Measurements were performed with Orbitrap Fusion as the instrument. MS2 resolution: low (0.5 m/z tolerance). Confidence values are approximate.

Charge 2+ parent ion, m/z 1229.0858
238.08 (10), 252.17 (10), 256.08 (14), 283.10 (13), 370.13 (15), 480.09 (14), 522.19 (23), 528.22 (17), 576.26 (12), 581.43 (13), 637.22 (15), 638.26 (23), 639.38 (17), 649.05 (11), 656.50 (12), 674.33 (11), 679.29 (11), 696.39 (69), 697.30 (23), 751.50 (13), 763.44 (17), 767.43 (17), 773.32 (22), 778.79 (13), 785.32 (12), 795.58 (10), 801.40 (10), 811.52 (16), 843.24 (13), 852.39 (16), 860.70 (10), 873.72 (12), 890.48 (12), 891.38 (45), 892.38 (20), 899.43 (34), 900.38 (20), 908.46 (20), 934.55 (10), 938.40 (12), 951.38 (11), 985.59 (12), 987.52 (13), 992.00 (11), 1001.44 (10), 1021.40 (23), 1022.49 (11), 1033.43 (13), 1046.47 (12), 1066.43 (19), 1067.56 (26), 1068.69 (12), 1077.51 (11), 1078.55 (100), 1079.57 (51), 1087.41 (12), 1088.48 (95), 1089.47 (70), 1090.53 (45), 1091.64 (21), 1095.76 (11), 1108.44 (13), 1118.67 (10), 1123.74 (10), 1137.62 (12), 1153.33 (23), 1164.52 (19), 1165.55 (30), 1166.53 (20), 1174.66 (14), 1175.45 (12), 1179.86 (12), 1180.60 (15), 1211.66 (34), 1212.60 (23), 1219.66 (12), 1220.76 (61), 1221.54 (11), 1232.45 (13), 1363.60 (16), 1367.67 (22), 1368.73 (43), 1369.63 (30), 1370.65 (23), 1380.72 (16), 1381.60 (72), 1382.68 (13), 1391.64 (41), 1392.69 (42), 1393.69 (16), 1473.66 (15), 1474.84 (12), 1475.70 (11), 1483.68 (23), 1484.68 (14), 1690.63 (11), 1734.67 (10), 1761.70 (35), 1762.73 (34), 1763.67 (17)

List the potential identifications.
AR(+10)GPEEEEIGSPEPMAAPASASQK(+8)
Chance of being right: 0.99
Close rivals: -

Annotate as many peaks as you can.
ion	m/z
b10	1078.55
b22(2+)	1088.48
y7	696.39
b10 13C	1079.57
b8-17	891.38
b13 13C	1392.69
b13	1391.64
b17	1761.70
b17 13C	1762.73
b11	1165.55
y7 13C	697.30
b9	1021.40
b8-17 13C	892.38
b8	908.46
b11 13C	1166.53
y11	1066.43
y8	767.43
y5	528.22
a13	1363.60
y3	370.13
y2	283.10
a11	1137.62
b8-18	890.48
b9 13C	1022.49
b16	1690.63
b2	238.08

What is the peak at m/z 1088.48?
It is b22(2+) at m/z 1088.48: the first 22 residues (ARGPEEEEIGSPEPMAAPASAS), charge 2+.

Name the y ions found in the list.
y2, y3, y5, y7, y8 and y11.

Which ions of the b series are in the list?
b2, b8, b9, b10, b11, b13, b16, b17 and b22.

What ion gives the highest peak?
That peak, m/z 1078.55, is b10: the first 10 residues (ARGPEEEEIG), charge 1+.